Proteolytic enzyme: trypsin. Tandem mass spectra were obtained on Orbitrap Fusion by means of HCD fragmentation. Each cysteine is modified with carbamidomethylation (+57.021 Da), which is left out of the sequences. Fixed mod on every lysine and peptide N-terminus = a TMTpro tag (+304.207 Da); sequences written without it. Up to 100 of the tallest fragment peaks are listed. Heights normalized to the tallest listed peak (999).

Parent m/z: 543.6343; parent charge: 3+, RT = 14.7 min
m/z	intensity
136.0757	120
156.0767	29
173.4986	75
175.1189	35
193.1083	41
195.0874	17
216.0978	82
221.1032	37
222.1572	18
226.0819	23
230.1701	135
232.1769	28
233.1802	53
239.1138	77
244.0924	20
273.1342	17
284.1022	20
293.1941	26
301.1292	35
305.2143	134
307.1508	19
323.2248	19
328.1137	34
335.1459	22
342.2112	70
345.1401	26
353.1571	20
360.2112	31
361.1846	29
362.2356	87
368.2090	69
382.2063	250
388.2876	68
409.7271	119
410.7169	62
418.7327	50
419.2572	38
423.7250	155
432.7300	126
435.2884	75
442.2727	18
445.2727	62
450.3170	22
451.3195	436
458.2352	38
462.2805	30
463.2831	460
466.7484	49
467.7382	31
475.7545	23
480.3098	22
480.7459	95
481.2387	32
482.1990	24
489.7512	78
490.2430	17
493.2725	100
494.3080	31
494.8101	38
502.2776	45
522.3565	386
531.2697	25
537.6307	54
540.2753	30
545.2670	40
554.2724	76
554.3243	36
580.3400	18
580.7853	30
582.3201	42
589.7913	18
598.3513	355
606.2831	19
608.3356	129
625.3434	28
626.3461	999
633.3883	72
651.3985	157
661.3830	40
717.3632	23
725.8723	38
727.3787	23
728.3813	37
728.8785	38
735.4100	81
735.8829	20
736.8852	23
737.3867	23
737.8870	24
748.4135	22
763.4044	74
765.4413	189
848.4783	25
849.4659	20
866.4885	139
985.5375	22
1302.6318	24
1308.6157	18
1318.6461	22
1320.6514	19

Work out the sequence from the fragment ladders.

Precursor m/z 543.6343, charge 3+, neutral mass 1627.881 Da.

The y ladder begins at 19.018 (water plus a proton) and is read from the C-terminus:
y1 451.3195: +432.3017 = K(+304.21)
y2 522.3565: +71.0370 = A
y3 651.3985: +129.0420 = E
y4 765.4413: +114.0428 = N
y5 866.4885: +101.0472 = T
Intact peptide (MH+) less the final y ion: 762.40 = a gap, left open

b fragments, read from the N-terminus, starting with one proton (1.007):
b1 362.2356: +361.2283 = G with the terminal +304.21
b2 463.2831: +101.0475 = T
b3 626.3461: +163.0630 = Y
b4 763.4044: +137.0583 = H

Peptide: GTYHTNEAK | calculated mass: 1627.882 Da.

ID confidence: 99%
Peak annotations:
626.3461 → b3
463.2831 → b2
451.3195 → y1
522.3565 → y2
598.3513 → a3
382.2063 → b4++
765.4413 → y4
651.3985 → y3
423.7250 → b5-H2O++
866.4885 → y5
305.2143 → tag ion
608.3356 → b3-H2O
432.7300 → b5++
136.0757 → Imm-Y
493.2725 → y6-H2O++
480.7459 → b6-H2O++
362.2356 → b1
216.0978 → internal TN
735.4100 → a4
489.7512 → b6++
239.1138 → internal HT
554.2724 → b7++
435.2884 → a2
763.4044 → b4
633.3883 → y3-H2O
445.2727 → b2-H2O
537.6307 → precursor-H2O+++
502.2776 → y6++
545.2670 → b7-H2O++
221.1032 → internal HT-H2O
301.1292 → internal YH
481.2387 → b6-NH3++
580.7853 → b8-H2O++
345.1401 → internal TNE
848.4783 → y5-H2O
482.1990 → internal HTNE
226.0819 → internal NE-H2O
985.5375 → y6-H2O
335.1459 → internal HTN-H2O
748.4135 → y4-NH3
353.1571 → internal HTN
244.0924 → internal NE
849.4659 → y5-NH3
589.7913 → b8++
273.1342 → internal YH-CO